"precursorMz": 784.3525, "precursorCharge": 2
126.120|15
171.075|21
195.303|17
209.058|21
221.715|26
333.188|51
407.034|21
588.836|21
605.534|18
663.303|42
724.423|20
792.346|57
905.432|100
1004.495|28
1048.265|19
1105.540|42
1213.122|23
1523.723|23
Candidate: ETGFEVEVITGEEE, unlikely, 30%
Observed mass: 1566.690 Da
Matched peaks:
mz,ion
792.346,b7
1105.540,b10
663.303,b6
1004.495,b9

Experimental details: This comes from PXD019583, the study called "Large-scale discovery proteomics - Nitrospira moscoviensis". The sample analysed here came from Nitrospira moscoviensis. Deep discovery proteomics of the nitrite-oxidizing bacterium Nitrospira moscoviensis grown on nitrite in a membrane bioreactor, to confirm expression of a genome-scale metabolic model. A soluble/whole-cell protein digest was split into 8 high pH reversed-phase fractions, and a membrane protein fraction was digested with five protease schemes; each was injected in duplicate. Sample details: run type: fraction series; strain: M-1; genome: NZ_CP011801.1; material: cells; medium: NOB mineral salts medium with nitrite; setting: membrane bioreactor, steady state; extract: soluble protein fraction, high pH reversed-phase fractionated; fraction: high pH fraction 1. Proteolysis: trypsin. Recorded on Q Exactive.